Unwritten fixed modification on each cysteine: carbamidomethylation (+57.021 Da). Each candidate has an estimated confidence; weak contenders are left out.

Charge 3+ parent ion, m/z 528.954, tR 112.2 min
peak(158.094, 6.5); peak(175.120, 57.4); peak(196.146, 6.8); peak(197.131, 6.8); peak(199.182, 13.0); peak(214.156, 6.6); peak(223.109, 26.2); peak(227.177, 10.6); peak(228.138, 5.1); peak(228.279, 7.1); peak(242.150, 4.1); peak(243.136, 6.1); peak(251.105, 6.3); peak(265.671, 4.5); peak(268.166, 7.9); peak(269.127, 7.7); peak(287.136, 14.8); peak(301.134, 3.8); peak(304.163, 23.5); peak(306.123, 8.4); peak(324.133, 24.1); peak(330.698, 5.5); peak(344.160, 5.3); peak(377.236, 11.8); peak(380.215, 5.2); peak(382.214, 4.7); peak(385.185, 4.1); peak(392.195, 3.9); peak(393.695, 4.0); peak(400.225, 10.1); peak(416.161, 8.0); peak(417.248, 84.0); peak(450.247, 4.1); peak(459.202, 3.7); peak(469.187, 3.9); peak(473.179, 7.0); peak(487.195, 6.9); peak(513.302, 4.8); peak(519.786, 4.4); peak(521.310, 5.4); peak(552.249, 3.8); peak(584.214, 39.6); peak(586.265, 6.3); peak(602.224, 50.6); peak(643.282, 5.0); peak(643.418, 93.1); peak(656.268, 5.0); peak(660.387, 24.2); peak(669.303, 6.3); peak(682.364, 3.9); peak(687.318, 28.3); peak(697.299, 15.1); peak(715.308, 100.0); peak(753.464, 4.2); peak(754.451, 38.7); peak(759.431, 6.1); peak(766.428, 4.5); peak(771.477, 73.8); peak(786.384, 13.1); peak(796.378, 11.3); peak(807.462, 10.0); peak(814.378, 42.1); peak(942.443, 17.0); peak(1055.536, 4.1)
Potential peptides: {"EGHYDLVQLLLER": 0.99}
PTMs: none | Chemical formula: C71H113N19O22 | Calculated monoisotopic mass: 1583.8308 Da | Matched intensity: 80% | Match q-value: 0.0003
Labelled peaks:
ion	m/z
b6	715.308
y5	643.418
y3	417.248
y6	771.477
y1	175.120
b5	602.224
b7	814.378
b5-H2O	584.214
y6-NH3	754.451
a6	687.318
b3	324.133
y2	304.163
b8	942.443
b6-H2O	697.299
y2-NH3	287.136
a7	786.384
internal-LL-CO	199.182
y6-H2O++	377.236
internal-LL	227.177
y3-NH3	400.225
b3-H2O	306.123
internal-HYD	416.161
internal-GHYD	473.179
b4	487.195
internal-QL-CO	214.156
y1-NH3	158.094
internal-LE	243.136
internal-VQ	228.138
y4-NH3	513.302
y4++	265.671
y6-H2O	753.464
internal-QL	242.150
b4-H2O	469.187
internal-HY	301.134
a4	459.202

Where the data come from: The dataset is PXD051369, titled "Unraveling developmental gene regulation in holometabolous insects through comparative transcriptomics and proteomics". Sample from Bombyx mori. Recorded for this sample: material: whole animal; time: egg, freshly laid (white); stage: egg. Enzyme used for proteolysis: trypsin. Instrument: Orbitrap Exploris 480 (fragmentation by HCD).